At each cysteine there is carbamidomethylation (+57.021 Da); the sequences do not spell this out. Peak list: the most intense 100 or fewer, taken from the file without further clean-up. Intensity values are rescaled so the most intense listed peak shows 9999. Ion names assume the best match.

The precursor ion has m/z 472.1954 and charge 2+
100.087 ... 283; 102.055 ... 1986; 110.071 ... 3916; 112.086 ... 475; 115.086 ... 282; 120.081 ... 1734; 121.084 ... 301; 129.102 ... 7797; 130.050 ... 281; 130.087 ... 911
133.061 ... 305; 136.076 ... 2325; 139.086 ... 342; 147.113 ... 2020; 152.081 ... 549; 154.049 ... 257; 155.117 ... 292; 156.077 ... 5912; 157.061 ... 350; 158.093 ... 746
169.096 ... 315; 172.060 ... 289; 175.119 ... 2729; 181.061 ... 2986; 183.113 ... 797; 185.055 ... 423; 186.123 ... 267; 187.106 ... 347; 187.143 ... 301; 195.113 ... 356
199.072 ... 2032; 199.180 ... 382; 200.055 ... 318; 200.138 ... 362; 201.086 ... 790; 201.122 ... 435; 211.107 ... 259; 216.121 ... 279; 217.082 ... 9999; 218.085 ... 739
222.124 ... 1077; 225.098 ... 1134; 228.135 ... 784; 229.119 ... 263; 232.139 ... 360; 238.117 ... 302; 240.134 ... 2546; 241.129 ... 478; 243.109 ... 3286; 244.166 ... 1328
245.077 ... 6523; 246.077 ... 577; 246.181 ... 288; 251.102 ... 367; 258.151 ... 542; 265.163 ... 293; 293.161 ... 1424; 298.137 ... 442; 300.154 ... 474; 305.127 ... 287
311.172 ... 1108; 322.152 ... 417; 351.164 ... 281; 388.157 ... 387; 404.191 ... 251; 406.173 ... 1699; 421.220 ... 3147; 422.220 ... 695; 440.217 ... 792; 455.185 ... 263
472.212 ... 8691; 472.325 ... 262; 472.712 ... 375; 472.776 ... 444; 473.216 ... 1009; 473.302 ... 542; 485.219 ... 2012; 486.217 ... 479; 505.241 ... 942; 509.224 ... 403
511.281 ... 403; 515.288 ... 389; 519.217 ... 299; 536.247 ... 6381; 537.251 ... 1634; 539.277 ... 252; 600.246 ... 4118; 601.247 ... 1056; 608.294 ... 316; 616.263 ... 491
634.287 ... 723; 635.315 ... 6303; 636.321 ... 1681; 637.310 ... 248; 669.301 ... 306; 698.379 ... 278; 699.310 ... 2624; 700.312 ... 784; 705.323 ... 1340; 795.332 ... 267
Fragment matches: [(175.119, "y_1"), (322.152, "y_2"), (485.219, "y_3"), (600.246, "y_4"), (699.310, "y_5"), (245.077, "b_2"), (158.093, "y_1-NH3"), (305.127, "y_2-NH3"), (421.220, "y_3-CH4SO"), (536.247, "y_4-CH4SO"), (635.315, "y_5-CH4SO"), (406.173, "y_6-NH3^2+"), (217.082, "a_2"), (102.055, "immonium E"), (112.086, "immonium R-NH3"), (136.076, "immonium Y"), (218.085, "a_2 M+1"), (422.220, "y_3-CH4SO M+1"), (537.251, "y_4-CH4SO M+1"), (601.247, "y_4 M+1"), (636.321, "y_5-CH4SO M+1"), (700.312, "y_5 M+1")]
Sequence: DEVDYM(+15.99)R (confidence 99%)
Elemental formula: C38H58N10O16S; Precursor mass error: +1.0 ppm; Matched intensity: 44%; Bond coverage: 5 of 6; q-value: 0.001; Precursor neutral mass: 942.376 Da; Residues whose order the peaks leave open: D1-E2

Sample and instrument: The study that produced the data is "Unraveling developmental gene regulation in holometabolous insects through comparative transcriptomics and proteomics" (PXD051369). This one is from Bombyx mori. The proteins underwent trypsin digestion. Instrument and fragmentation method: Orbitrap Exploris 480, HCD.